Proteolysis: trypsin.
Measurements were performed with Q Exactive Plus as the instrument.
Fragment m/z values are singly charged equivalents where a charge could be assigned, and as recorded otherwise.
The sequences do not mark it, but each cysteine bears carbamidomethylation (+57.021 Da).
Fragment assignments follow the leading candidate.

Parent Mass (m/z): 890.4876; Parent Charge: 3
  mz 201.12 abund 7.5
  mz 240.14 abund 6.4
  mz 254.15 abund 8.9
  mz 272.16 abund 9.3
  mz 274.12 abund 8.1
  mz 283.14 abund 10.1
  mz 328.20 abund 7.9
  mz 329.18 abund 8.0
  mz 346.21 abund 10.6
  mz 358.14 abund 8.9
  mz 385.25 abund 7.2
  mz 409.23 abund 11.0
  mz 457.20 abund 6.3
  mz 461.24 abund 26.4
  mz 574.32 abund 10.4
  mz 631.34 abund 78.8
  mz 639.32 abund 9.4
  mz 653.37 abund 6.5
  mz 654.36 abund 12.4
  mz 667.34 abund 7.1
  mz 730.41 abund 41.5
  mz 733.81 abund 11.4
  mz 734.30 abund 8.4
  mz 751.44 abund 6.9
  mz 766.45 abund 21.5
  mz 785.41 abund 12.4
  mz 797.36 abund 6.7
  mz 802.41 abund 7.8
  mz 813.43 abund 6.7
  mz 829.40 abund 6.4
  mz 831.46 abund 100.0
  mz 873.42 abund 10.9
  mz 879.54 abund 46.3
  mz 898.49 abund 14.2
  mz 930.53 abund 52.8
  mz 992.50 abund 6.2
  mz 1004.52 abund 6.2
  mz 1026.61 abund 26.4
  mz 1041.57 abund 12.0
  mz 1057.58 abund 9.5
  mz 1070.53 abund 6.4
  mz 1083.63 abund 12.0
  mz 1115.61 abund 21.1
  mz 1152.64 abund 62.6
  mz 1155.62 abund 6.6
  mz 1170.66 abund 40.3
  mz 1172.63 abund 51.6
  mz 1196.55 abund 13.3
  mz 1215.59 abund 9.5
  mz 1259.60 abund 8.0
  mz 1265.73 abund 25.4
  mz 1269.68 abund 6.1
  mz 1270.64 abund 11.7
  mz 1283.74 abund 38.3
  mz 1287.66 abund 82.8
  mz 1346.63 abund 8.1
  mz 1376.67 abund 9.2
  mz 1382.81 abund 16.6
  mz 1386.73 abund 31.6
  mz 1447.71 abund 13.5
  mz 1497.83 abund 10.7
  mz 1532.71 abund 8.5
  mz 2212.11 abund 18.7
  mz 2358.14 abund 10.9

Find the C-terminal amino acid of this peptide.
Lysine, K.

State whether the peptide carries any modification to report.
No, none to report.

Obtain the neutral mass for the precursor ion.
2668.441 Da, obtained as 3 × (m/z − 1.00728).

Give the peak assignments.
346.21 is y3; 461.24 is y4; 574.32 is y5; 631.34 is y6; 730.41 is y7; 831.46 is y8; 930.53 is y9; 1115.61 is y11; 1172.63 is y12; 1287.66 is y13; 1386.73 is y14; 653.37 is b6; 766.45 is b7; 879.54 is b8; 1026.61 is b9; 1083.63 is b10; 1170.66 is b11; 1283.74 is b12; 1382.81 is b13; 1497.83 is b14; 201.12 is y2-17; 328.20 is y3-18; 329.18 is y3-17; 1041.57 is y10-17; 1270.64 is y13-17; 785.41 is y16-17^2+; 254.15 is b5-17^2+; 1152.64 is b11-18; 1265.73 is b12-18; 358.14 is DGGQ internal

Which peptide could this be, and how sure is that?
KPLANELLFGSLVDGGQVTVGLDQAK
Certainty: confident, 99%

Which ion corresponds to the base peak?
The peak at m/z 831.46 belongs to y8, i.e. the last 8 residues (TVGLDQAK), charge 1+.

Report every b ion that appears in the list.
b6, b7, b8, b9, b10, b11, b12, b13 and b14.

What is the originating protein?
ATP-dependent Clp protease ATP-binding subunit ClpA (TUM16652_07140, A0ABD0BKU5), residues 715 to 740 (other genes whose proteins hold it: 1).